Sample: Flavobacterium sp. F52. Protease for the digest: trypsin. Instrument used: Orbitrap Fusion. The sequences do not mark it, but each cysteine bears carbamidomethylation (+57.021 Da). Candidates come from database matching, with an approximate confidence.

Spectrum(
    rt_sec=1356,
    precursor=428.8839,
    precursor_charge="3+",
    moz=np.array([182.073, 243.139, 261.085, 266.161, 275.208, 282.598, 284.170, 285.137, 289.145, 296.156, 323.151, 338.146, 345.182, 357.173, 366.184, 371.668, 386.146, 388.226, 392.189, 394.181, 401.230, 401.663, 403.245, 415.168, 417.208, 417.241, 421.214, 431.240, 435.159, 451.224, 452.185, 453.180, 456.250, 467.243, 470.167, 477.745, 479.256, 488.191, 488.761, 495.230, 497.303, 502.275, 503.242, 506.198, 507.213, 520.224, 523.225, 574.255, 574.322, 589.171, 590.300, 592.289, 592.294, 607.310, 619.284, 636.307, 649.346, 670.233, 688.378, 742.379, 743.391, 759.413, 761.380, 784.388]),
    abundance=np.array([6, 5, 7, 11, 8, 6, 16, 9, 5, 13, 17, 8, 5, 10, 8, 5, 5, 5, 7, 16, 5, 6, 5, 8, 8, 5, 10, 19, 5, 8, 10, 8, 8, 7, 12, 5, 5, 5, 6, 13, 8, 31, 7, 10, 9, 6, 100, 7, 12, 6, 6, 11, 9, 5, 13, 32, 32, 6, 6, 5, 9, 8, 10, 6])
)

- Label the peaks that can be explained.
  284.17: y2 +HK
431.24: y3 +F
502.28: y4 +A
649.35: y5 +F
607.31: y10++
323.15: b3 +ANH
394.18: b4 +A
523.23: b5 +E
636.31: b6 +L
392.19: b7++ +F
266.16: y2-H2O
506.20: b5-NH3
619.28: b6-NH3
495.23: a5
338.15: int(HAE)
452.19: int(NHAE)
503.24: int(FAFH)

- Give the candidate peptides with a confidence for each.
  #1 ANHAELFAFHK (probable)

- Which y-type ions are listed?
  y2, y3, y4, y5 and y10.